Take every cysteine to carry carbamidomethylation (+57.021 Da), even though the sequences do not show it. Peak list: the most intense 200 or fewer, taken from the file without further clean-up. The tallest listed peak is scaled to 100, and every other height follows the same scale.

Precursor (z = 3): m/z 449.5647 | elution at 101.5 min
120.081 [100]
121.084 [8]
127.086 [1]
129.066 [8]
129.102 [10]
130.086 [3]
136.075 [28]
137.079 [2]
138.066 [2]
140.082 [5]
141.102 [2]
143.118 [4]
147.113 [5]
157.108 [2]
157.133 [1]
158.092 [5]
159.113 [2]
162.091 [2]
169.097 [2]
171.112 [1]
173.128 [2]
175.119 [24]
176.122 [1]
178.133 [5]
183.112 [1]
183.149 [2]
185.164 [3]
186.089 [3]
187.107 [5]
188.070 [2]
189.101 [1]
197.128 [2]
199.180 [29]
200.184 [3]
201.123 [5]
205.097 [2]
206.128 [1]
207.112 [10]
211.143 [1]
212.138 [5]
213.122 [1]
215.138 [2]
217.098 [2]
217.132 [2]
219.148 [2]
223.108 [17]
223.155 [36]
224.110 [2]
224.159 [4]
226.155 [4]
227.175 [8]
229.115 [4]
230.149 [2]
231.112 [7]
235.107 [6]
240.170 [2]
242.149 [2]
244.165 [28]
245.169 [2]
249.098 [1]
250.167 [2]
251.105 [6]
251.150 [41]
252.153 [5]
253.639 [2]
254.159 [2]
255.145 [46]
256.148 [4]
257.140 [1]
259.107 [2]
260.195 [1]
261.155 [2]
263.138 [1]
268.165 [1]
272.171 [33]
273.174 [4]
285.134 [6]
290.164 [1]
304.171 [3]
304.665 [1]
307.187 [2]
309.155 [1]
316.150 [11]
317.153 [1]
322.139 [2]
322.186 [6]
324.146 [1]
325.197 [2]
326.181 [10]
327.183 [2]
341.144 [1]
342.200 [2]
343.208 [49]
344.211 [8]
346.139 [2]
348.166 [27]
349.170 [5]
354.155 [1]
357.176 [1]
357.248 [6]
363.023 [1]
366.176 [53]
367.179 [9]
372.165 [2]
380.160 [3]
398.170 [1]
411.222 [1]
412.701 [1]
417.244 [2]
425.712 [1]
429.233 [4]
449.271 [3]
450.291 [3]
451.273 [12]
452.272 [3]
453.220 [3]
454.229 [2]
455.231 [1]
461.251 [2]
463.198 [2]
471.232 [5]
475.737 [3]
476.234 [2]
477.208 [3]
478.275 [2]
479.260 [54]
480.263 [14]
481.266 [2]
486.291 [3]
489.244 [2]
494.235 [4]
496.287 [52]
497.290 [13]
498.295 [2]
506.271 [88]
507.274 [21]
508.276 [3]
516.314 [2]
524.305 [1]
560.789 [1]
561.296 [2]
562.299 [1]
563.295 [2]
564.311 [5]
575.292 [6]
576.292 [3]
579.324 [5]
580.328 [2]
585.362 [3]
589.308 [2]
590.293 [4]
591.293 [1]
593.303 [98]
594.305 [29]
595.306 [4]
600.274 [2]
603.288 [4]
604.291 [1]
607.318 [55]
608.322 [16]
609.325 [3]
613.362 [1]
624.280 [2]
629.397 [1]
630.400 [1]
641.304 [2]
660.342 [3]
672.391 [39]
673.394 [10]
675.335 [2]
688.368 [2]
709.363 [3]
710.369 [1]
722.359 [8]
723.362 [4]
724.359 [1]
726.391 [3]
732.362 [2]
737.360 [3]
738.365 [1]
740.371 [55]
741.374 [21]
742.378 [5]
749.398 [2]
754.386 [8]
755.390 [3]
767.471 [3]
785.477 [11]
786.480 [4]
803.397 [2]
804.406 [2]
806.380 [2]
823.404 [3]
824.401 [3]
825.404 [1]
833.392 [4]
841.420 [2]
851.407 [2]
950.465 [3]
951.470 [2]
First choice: HIDLQFSYAPR
Chance of being right: 99%
Modified residues: none | Molecular formula: C62H91N17O17 | Theoretical neutral mass: 1345.6779 Da | Error: -4.2 ppm | Share of listed intensity explained: 68% | Bond coverage: 9 of 10 | Protein: E3 ubiquitin-protein ligase ZNF598 (ZNF598, Q86UK7) | Species: Homo sapiens | Observed mass: 1345.672 Da | Order not fixed by the main ion series: H1-I2
Marked peaks: immonium F at 120.081, immonium F M+1 at 121.084, immonium Y at 136.075, immonium Y M+1 at 137.079, int. AP-28 at 141.102, y(1)-18 at 157.108, y(1)-17 at 158.092, int. AP at 169.097, y(1) at 175.119, y(1) M+1 at 176.122, int. FS-28 at 207.112, int. FS-18 at 217.098, a(2) at 223.155, a(2) M+1 at 224.159, int. FS at 235.107, int. LQ at 242.149, b(2) at 251.150, b(2) M+1 at 252.153, y(4)^2 at 253.639, y(2)-18 at 254.159, y(2)-17 at 255.145, y(2)-17 M+1 at 256.148, y(2) at 272.171, y(2) M+1 at 273.174, int. SYA at 322.139, y(3)-18 at 325.197, y(3)-17 at 326.181, y(3)-17 M+1 at 327.183, int. IDL at 342.200, y(3) at 343.208, y(3) M+1 at 344.211, b(3)-18 at 348.166, b(3)-18 M+1 at 349.170, int. DLQ at 357.176, b(3) at 366.176, b(3) M+1 at 367.179, int. FSY-18 at 380.160, int. FSY at 398.170, b(7)-17^2 at 412.701, y(7)-18^2 at 425.712, b(4)-18 at 461.251, b(4) at 479.260, b(4) M+1 at 480.263, b(4) M+2 at 481.266, y(4)-17 at 489.244, b(8)-17^2 at 494.235, y(4) at 506.271, y(4) M+1 at 507.274, y(4) M+2 at 508.276, y(5)-18 at 575.292, y(5)-18 M+1 at 576.292, a(5) at 579.324, a(5) M+1 at 580.328, b(5)-18 at 589.308, b(5)-17 at 590.293, b(5)-17 M+1 at 591.293, y(5) at 593.303, y(5) M+1 at 594.305, y(5) M+2 at 595.306, b(5) at 607.318, b(5) M+1 at 608.322, b(5) M+2 at 609.325, y(6)-18 at 722.359, y(6)-18 M+1 at 723.362, y(6)-18 M+2 at 724.359, a(6) at 726.391, b(6)-17 at 737.360, b(6)-17 M+1 at 738.365, y(6) at 740.371, y(6) M+1 at 741.374, y(6) M+2 at 742.378, b(6) at 754.386, b(6) M+1 at 755.390, b(7)-18 at 823.404, b(7)-18 M+1 at 824.401, b(7)-18 M+2 at 825.404, b(7) at 841.420, y(7)-17 at 851.407

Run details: Organism: Homo sapiens. Conditions of this sample: run type: fraction series; strain: HEK293; material: cells; dose: 250 µg peptide; fraction: 05. The peptides result from digestion with trypsin. Fragmentation = HCD.